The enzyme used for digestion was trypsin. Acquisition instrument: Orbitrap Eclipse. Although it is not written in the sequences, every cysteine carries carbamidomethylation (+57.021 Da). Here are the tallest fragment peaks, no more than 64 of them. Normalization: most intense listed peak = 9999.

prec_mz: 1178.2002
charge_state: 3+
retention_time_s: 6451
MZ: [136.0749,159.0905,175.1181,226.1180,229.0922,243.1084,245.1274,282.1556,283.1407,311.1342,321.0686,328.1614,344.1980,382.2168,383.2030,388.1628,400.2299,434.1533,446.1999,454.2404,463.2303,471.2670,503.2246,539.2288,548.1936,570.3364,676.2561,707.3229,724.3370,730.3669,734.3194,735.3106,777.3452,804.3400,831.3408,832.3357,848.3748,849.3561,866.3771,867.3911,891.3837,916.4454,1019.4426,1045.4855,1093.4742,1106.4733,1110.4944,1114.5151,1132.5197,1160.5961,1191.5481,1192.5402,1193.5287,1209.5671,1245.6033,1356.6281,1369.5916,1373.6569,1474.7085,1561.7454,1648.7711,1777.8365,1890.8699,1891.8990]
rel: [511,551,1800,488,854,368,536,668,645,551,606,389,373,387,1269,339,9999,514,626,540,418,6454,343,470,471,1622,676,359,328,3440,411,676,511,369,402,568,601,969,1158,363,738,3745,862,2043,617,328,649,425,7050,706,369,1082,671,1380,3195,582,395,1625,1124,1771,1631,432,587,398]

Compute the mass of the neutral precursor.
It is 3531.579 Da, since (m/z − 1.00728) × 3 gives that value.

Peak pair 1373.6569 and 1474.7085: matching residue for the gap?
gap=101.0516; residue=threonine (T); residue mass=101.0477

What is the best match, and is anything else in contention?
GNGVYGGFNPFVCCLNQSSTQLSEWCVAPQR
P(correct): 99%
Close rivals: none

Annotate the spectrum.
136.0749: immonium Y, 159.0905: immonium W, 175.1181: y1, 226.1180: internal PQ, 229.0922: b3, 243.1084: internal NQ, 245.1274: internal PF, 311.1342: b4-NH3, 321.0686: internal CC, 328.1614: b4, 344.1980: internal PFV, 382.2168: y3-H2O, 383.2030: y3-NH3, 388.1628: internal CLN, 400.2299: y3, 434.1533: internal CCL, 454.2404: y4-NH3, 471.2670: y4, 548.1936: internal CCLN, 570.3364: y5, 730.3669: y6, 734.3194: b8-H2O, 735.3106: b8-NH3, 777.3452: internal PFVCCL, 848.3748: b9-H2O, 849.3561: b9-NH3, 866.3771: b9, 916.4454: y7, 1045.4855: y8, 1093.4742: b11-NH3, 1110.4944: b11, 1114.5151: y9-H2O, 1132.5197: y9, 1191.5481: b12-H2O, 1192.5402: b12-NH3, 1209.5671: b12, 1245.6033: y10, 1356.6281: y11-NH3, 1369.5916: b13, 1373.6569: y11, 1474.7085: y12, 1561.7454: y13, 1648.7711: y14, 1890.8699: y16

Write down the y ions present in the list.
y1, y3, y4, y5, y6, y7, y8, y9, y10, y11, y12, y13, y14 and y16.

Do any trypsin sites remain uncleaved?
No site was missed.